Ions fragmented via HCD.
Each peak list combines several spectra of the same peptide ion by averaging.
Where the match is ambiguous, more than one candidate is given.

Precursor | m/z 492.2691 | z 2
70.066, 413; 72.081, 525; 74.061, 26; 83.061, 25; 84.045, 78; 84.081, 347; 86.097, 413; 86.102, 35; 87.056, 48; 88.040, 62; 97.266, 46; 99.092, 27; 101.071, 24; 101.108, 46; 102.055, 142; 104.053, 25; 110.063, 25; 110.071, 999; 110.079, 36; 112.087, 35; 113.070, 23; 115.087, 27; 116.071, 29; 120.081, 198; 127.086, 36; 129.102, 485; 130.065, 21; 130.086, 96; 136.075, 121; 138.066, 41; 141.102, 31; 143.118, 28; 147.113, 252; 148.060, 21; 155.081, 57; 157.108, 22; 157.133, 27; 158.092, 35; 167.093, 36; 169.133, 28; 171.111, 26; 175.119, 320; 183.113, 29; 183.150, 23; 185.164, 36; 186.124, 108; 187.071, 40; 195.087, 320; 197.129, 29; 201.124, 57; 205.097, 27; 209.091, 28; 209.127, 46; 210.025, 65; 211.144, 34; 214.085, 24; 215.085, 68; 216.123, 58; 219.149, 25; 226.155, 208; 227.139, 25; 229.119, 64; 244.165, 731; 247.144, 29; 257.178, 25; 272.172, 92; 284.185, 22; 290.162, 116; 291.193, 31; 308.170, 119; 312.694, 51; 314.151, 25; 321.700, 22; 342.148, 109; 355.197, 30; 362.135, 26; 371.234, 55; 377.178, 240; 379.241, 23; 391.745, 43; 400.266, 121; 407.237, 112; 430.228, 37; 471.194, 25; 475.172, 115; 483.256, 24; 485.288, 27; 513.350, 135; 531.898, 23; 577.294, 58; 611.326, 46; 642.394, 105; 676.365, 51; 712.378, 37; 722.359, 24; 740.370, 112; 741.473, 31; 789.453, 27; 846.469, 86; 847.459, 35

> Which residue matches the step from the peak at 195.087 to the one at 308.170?
They sit 113.083 apart, and that matches leucine or isoleucine (L/I) (residue mass 113.084).

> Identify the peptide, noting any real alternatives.
HGIVFGEPK
Probability: 99%

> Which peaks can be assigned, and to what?
70.066 imm P
72.081 imm V
84.045 imm E-H2O
84.081 imm K-NH3
86.097 imm L/I
101.108 imm K
102.055 imm E
110.071 imm H
120.081 imm F
129.102 y(1)-H2O
130.086 y(1)-NH3
143.118 internal-GI-CO
147.113 y(1)
167.093 a(2)
171.111 internal-GI
187.071 internal-GE
195.087 b(2)
205.097 internal-FG
219.149 internal-VF-CO
226.155 y(2)-H2O
227.139 y(2)-NH3
244.165 y(2)
247.144 internal-VF
290.162 b(3)-H2O
308.170 b(3)
355.197 y(3)-H2O
379.241 a(4)
407.237 b(4)
430.228 y(4)
483.256 parent-H2O(2+)
577.294 y(5)
611.326 b(6)
676.365 y(6)
712.378 a(7)
722.359 b(7)-H2O
740.370 b(7)
789.453 y(7)
846.469 y(8)
847.459 y(8) M+1

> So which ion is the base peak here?
The ion imm H gives the peak at m/z 110.071; it corresponds to the immonium ion of histidine.